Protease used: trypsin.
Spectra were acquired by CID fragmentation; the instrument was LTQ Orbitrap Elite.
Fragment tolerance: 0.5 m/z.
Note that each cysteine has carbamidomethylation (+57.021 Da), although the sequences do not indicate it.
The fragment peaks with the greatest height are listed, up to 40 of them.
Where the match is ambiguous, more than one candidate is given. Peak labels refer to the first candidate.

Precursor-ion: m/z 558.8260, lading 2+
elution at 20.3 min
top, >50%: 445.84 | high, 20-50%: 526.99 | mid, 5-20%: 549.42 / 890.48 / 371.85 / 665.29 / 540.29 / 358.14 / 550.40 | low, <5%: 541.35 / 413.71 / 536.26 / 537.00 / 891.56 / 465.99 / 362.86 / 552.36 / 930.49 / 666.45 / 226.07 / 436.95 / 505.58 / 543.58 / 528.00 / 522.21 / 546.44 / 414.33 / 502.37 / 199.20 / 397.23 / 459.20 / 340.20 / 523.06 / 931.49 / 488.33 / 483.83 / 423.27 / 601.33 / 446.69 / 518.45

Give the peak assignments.
m/z 552.36: y4
m/z 665.29: y5
m/z 890.48: y7
m/z 445.84: y7^2
m/z 549.42: precursor-H2O^2
m/z 891.56: y7 13C

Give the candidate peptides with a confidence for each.
- LLPKIETM(+15.99)R	firm

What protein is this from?
Albumin (ALB, P02769, Bos taurus), residues 201 to 209.

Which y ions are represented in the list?
y4, y5 and y7.

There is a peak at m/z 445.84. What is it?
That's y7^2 at m/z 445.84, in other words the last 7 residues (PKIETMR), charge 2+.

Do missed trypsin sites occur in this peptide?
The sequence shows 1: after K4.